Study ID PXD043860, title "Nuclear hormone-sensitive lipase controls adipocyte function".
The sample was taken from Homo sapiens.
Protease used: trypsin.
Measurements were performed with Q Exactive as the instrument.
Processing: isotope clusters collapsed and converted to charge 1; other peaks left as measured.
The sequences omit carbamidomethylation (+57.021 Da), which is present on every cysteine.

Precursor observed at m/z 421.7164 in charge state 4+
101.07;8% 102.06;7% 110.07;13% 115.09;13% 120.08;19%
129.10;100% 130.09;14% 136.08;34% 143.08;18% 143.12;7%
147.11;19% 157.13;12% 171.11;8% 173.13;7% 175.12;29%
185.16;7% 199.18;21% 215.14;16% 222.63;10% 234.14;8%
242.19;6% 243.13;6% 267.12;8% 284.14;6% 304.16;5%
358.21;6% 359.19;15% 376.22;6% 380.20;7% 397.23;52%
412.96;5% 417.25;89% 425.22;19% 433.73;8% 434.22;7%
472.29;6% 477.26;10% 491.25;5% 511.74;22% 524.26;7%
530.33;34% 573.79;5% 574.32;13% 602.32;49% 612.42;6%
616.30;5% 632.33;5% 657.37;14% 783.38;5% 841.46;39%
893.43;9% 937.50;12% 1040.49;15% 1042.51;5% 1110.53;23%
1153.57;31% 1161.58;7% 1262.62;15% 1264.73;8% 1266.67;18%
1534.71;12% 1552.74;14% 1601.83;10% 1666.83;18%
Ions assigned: 101.07 -> imm Q, 102.06 -> imm E, 120.08 -> imm F, 129.10 -> y1-H2O, 130.09 -> y1-NH3, 147.11 -> y1, 242.19 -> b2, 358.21 -> y3-H2O, 359.19 -> y3-NH3, 376.22 -> y3, 477.26 -> y4, 491.25 -> b8²⁺, 524.26 -> y13³⁺, 573.79 -> y10-H2O²⁺, 574.32 -> y5, 1110.53 -> b9, 1552.74 -> y13-H2O
Best match: LKMM[Oxidation]FEKGEPTQTK
Certainty: tentative, 55%
Competing matches: LKM[Oxidation]MFEKGEPTQTK (tentative, 40%)
Protein's organism: Homo sapiens
Neutral mass: 1682.836 Da